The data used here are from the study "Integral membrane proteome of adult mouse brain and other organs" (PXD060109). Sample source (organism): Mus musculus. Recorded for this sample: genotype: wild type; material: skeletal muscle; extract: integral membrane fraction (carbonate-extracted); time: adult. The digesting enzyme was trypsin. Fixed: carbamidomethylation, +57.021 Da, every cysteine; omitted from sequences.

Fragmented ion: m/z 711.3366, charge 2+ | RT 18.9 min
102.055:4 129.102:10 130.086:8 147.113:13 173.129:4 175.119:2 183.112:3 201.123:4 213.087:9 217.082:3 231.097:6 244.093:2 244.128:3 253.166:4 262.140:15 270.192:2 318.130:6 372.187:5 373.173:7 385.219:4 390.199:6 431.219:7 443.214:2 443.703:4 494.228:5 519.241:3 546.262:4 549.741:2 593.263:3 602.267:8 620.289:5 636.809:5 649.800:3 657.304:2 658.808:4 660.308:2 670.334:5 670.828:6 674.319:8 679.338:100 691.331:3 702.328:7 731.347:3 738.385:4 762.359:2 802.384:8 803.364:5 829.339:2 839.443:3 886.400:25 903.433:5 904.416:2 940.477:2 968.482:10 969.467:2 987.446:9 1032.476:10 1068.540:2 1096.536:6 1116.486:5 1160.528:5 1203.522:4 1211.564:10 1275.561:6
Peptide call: IRDQM[+15.9949]AATEQDK
P(correct): 0.99
Chemical formula: C56H96N18O23S | Error: -2.1 ppm | Taxon: Mus musculus | Observed mass: 1420.659 Da
Fragment assignments: imm(E) = 102.06, y(1)-H2O = 129.10, y(1)-NH3 = 130.09, y(1) = 147.11, y(2)-H2O = 244.13, b(2)-NH3 = 253.17, y(2) = 262.14, b(2) = 270.19, y(3)-H2O = 372.19, y(3)-NH3 = 373.17, b(3) = 385.22, y(3) = 390.20, b(8)-H2O²⁺ = 443.21, b(8)-NH3²⁺ = 443.70, y(4) = 519.24, y(5)-H2O = 602.27, y(5) = 620.29, b(5) = 660.31, precursor-CH4SO²⁺ = 679.34, y(6) = 691.33, precursor-H2O²⁺ = 702.33, b(6) = 731.35, b(7)-CH4SO = 738.39, y(7) = 762.36, b(7) = 802.38, b(8)-NH3 = 886.40, b(8) = 903.43, b(9)-CH4SO = 968.48, b(9) = 1032.48, b(10)-CH4SO = 1096.54, b(10) = 1160.53, b(11)-CH4SO = 1211.56, b(11) = 1275.56